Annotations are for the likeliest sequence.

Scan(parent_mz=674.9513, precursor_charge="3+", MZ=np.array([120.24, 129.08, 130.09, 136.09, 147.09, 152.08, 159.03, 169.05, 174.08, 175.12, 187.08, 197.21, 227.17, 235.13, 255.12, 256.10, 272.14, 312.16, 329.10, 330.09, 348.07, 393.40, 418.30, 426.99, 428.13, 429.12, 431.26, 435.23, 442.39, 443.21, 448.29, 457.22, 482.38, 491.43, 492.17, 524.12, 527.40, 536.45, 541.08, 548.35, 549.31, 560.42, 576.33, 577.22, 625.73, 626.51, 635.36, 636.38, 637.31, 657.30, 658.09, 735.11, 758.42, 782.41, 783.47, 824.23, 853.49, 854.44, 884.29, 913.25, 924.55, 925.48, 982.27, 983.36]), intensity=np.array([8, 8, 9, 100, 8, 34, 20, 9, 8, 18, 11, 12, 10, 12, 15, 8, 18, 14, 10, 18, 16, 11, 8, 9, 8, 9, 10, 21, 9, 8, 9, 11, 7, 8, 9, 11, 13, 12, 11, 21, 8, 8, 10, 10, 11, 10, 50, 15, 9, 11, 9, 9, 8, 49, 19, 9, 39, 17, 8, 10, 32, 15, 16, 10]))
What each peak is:
- 175.12: y1 +R
- 272.14: y2 +P
- 435.23: y3 +Y
- 548.35: y4 +L
- 635.36: y5 +S
- 782.41: y6 +F
- 853.49: y7 +A
- 924.55: y8 +A
- 159.03: b2 +AS
- 256.10: b3 +P
- 197.21: b4^2 +H
- 913.25: b8
- 457.22: b8^2
- 255.12: y2-17
- 982.27: b9-18
- 136.09: immonium Y
- 549.31: y4 isotope
- 636.38: y5 isotope
- 783.47: y6 isotope
- 854.44: y7 isotope
- 925.48: y8 isotope
- 983.36: b9-18 isotope
Sequences that fit:
  ASPHS[+79.9663]S[+79.9663]GESVAAFSLYPR | 0.40
  ASPHS[+79.9663]SGES[+79.9663]VAAFSLYPR | 0.25
  ASPHSS[+79.9663]GES[+79.9663]VAAFSLYPR | 0.20
Taxon: Mus musculus; Measured neutral mass: 2021.832 Da

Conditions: Sample origin: Mus musculus. Instrument for these spectra: Orbitrap Fusion Lumos. Fragment tolerance: 0.5 m/z.